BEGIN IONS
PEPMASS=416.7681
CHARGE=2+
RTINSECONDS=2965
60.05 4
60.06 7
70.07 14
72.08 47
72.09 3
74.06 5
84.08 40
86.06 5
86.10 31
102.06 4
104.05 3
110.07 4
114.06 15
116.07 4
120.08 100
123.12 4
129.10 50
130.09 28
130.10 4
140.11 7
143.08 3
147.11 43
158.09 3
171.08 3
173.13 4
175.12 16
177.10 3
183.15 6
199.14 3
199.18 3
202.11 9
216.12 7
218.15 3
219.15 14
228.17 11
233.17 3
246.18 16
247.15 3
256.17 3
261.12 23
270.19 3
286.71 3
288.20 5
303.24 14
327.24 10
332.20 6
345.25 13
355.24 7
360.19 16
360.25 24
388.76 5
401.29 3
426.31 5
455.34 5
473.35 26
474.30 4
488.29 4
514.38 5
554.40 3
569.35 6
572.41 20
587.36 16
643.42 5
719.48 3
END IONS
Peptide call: no confident match
Neutral mass: 831.522 Da

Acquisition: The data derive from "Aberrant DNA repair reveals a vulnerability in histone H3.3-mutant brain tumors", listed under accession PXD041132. Source species: Homo sapiens. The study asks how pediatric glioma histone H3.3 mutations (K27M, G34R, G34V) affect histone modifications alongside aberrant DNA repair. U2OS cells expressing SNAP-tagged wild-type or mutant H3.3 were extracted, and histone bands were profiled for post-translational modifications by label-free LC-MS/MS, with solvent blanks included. Conditions of this sample: strain: U2OS; material: cells (histone gel bands from total extract). The proteins were cleaved with trypsin. The mass spectrometer used was Q Exactive HF, with HCD as the fragmentation method.